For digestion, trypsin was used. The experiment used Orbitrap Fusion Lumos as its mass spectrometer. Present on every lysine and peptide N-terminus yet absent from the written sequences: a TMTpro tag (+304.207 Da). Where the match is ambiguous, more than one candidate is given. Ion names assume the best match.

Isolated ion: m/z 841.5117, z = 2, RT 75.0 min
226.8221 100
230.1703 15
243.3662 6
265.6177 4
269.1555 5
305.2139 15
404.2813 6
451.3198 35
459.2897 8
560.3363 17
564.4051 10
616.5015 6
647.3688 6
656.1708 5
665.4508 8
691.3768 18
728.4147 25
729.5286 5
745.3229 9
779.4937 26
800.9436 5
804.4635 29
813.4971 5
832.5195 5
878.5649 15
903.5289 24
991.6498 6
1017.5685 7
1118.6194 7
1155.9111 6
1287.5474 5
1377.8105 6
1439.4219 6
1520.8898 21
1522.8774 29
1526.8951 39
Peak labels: 451.3198 is y1, 564.4051 is y2, 665.4508 is y3, 779.4937 is y4, 878.5649 is y5, 991.6498 is y6, 459.2897 is b2, 560.3363 is b3, 691.3768 is b4, 804.4635 is b5, 903.5289 is b6, 1017.5685 is b7, 1118.6194 is b8, 305.2139 is tag ion
Likeliest peptide: PGTMLVNTIK
Reliability: 99%
Modified residues: only the fixed ones; Error: -0.3 ppm; Share of listed intensity explained: 41%; Backbone bonds with an ion: 8 of 9; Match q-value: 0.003; Neutral mass: 1681.009 Da; Residues the ladder does not order: P1-G2